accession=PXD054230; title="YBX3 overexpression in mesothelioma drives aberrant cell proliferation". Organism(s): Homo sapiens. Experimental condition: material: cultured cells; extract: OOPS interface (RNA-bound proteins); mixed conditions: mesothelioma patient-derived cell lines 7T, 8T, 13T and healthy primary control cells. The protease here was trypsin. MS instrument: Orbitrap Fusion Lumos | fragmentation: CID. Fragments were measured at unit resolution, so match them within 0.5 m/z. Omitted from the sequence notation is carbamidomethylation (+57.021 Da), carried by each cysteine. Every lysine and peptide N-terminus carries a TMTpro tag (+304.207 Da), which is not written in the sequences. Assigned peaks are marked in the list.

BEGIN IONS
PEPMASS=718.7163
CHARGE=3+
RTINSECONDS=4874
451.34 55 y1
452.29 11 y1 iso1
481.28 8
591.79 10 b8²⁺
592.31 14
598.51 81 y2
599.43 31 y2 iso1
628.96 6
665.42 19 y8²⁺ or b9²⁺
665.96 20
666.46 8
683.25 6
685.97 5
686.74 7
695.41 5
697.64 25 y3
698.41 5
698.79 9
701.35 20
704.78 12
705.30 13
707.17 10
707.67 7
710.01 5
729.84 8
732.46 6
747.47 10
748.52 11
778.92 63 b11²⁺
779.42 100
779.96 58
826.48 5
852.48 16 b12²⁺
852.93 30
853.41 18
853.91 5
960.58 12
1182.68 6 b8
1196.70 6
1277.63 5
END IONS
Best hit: TACTSVEEFQVFK (prob. 0.90)
Modified residues: only the fixed ones; Chemical formula: C84[13C]14H154N18[15N]4O29S; Theoretical neutral mass: 2153.1324 Da; Share of listed intensity explained: 42%; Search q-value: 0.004; From protein: Transcription termination factor 4, mitochondrial (MTERF4, Q7Z6M4); Location: 305-317; Protein's organism: Homo sapiens; Order taken from the database: T1-E8, F9-Q10